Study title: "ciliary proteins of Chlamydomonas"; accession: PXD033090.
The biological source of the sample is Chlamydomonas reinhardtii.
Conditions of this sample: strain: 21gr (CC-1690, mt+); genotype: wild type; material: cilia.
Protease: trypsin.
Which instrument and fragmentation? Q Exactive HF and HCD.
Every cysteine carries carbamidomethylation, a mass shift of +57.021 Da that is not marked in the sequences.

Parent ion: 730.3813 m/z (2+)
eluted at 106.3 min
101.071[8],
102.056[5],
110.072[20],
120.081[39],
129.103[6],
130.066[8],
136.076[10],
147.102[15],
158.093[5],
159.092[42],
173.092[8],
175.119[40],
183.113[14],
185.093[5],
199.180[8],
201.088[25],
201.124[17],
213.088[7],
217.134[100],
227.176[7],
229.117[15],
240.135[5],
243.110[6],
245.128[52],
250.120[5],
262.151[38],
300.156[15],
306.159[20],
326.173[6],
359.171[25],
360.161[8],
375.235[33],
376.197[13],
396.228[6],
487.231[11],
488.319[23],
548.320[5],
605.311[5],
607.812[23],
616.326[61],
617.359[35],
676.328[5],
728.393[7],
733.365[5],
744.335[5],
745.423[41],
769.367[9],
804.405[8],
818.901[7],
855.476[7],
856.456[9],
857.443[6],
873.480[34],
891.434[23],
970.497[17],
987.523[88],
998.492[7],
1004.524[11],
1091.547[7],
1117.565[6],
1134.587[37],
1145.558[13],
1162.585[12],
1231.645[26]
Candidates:
1. LDPFNQQEILSR - very high, 99%
Modified residues: none
Elemental formula: C64H102N18O21
Theoretical neutral mass: 1458.7467 Da
Mass error: +0.9 ppm
Matched intensity: 71%
Backbone bonds with an ion: 10 of 11
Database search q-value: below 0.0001
From protein: Uncharacterized protein (CHLRE_07g325751v5, A0A2K3DJH0)
Protein's organism: Chlamydomonas reinhardtii
Measured neutral mass: 1458.748 Da
Residues whose order the peaks leave open: L1-D2
Fragment assignments: 101.071 = immonium Q, 102.056 = immonium E, 120.081 = immonium F, 158.093 = y1-17, 175.119 = y1, 185.093 = int DP-28, 199.180 = int IL-28, 201.124 = a2, 213.088 = int DP, 217.134 = int PF-28, 227.176 = int IL, 229.117 = b2, 243.110 = int NQ, 245.128 = int PF, 262.151 = y2, 326.173 = b3, 359.171 = int PFN, 375.235 = y3, 487.231 = int PFNQ, 488.319 = y4, 607.812 = y10-17^2+, 616.326 = y10^2+, 617.359 = y5, 728.393 = y6-17, 744.335 = int PFNQQE, 745.423 = y6, 855.476 = y7-18, 856.456 = y7-17, 873.480 = y7, 970.497 = y8-17, 987.523 = y8, 1117.565 = y9-17, 1134.587 = y9, 1231.645 = y10